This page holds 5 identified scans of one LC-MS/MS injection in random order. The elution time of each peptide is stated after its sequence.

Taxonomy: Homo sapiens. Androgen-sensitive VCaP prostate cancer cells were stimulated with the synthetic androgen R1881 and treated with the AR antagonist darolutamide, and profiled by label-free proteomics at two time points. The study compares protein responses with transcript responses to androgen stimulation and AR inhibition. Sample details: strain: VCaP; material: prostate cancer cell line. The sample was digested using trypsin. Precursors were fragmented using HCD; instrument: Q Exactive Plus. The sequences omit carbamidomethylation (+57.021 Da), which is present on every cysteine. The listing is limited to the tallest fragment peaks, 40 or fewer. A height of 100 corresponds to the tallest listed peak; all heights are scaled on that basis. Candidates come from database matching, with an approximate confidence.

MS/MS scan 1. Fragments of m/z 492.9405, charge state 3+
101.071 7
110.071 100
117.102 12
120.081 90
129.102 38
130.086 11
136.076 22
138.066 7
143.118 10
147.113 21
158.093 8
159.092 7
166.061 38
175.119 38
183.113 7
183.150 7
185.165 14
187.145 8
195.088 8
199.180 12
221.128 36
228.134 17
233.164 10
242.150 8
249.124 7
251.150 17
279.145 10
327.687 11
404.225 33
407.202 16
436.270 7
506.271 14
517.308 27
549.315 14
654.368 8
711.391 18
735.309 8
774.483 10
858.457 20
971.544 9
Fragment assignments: 101.071 (imm Q), 110.071 (imm H), 120.081 (imm F), 138.066 (a1), 158.093 (y1-NH3), 166.061 (b1), 175.119 (y1), 195.088 (int GH), 228.134 (int QV), 242.150 (int LQ), 251.150 (a2), 279.145 (b2), 327.687 (y6^2+), 404.225 (y4), 407.202 (b3), 506.271 (b4), 517.308 (y5), 654.368 (y6), 711.391 (y7), 858.457 (y8), 971.544 (y9)
Peptide: [Formyl]-HLQVIFGHLAASR
Probability correct: 85%
Lower-ranked matches: nothing close
RT (min): 70.5

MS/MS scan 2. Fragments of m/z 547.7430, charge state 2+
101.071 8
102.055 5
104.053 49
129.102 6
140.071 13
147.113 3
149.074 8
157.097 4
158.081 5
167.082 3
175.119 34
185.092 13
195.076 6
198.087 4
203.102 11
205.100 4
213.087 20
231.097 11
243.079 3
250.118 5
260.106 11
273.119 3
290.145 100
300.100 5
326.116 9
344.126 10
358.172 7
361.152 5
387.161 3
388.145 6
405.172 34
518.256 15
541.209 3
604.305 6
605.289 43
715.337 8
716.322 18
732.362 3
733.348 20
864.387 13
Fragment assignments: 101.071 (imm Q), 102.055 (a1), 104.053 (imm M), 175.119 (y1), 203.102 (a2), 213.087 (b2-H2O), 231.097 (b2), 260.106 (int MQ), 273.119 (y2-NH3), 290.145 (y2), 344.126 (b3-H2O), 358.172 (y6-H2O^2+), 361.152 (int TMQ), 387.161 (y3-H2O), 388.145 (y3-NH3), 405.172 (y3), 518.256 (y4), 605.289 (y5), 715.337 (y6-H2O), 716.322 (y6-NH3), 733.348 (y6), 864.387 (y7)
Peptide: ETMQSLN[Deamidated]DR
Probability correct: 99%
Lower-ranked matches: nothing close
RT (min): 30.1

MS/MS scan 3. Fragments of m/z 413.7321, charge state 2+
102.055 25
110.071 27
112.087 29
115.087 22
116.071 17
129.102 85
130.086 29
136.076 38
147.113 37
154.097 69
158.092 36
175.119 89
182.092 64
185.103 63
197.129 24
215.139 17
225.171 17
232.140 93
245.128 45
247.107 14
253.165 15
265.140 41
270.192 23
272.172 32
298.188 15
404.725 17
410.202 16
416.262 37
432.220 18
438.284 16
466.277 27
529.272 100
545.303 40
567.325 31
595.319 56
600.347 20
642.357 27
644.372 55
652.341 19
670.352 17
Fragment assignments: 102.055 (imm E), 112.087 (imm R-NH3), 158.092 (y1-NH3), 175.119 (y1), 185.103 (b1), 232.140 (y2), 265.140 (y5^2+), 270.192 (a2), 298.188 (b2), 404.725 (p-H2O^2+), 432.220 (y4), 438.284 (a4), 466.277 (b4), 529.272 (y5), 567.325 (a5), 595.319 (b5), 642.357 (y6), 652.341 (b6)
Peptide: [Formyl]-RIPAEGR
Probability correct: 85%
Lower-ranked matches: nothing close
RT (min): 28.0

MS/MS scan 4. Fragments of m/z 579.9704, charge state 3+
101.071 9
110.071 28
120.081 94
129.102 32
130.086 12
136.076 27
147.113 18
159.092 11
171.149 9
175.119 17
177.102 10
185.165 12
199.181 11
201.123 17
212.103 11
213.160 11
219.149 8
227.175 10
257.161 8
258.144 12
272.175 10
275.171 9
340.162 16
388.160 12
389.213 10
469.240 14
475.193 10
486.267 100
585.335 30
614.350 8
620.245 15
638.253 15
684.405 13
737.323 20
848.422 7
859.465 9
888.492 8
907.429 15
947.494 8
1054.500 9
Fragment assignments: 101.071 (imm Q), 110.071 (imm H), 120.081 (imm F), 129.102 (y1-H2O), 130.086 (y1-NH3), 136.076 (imm Y), 147.113 (y1), 185.165 (int VI-CO), 212.103 (int PN), 213.160 (int VI), 257.161 (y2-H2O), 258.144 (y2-NH3), 275.171 (y2), 340.162 (int PNQ), 388.160 (b3), 389.213 (y3), 469.240 (y4-NH3), 475.193 (b4), 486.267 (y4), 585.335 (y5), 620.245 (b5-H2O), 638.253 (b5), 684.405 (y6), 737.323 (b6), 888.492 (y8), 907.429 (b8), 1054.500 (b9)
Peptide: SYHSYVIGFVVPNQK
Probability correct: 99%
Lower-ranked matches: nothing close
RT (min): 64.2

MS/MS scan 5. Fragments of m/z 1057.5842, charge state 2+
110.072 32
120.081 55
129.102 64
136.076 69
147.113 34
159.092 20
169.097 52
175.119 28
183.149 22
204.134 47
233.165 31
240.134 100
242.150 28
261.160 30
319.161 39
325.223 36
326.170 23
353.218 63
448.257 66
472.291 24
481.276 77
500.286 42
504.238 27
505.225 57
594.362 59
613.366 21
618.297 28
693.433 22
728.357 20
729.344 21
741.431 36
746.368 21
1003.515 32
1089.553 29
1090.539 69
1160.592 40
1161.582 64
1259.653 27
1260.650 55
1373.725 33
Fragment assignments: 120.081 (imm F), 129.102 (y1-H2O), 147.113 (y1), 169.097 (int PA), 204.134 (y2), 233.165 (a2), 240.134 (int PAA), 242.150 (int LQ), 261.160 (b2), 319.161 (y3), 353.218 (int PAAL), 472.291 (a5), 481.276 (int PAALQ), 500.286 (b5), 505.225 (y5), 594.362 (int PAALQL), 613.366 (b6), 728.357 (y7-H2O), 729.344 (y7-NH3), 741.431 (b7), 746.368 (y7), 1003.515 (y10), 1090.539 (y11), 1161.582 (y12), 1260.650 (y13), 1373.725 (y14)
Peptide: IFPAALQLVASGTVQLGEN[Deamidated]GK
Probability correct: 99%
Lower-ranked matches: nothing close
RT (min): 90.2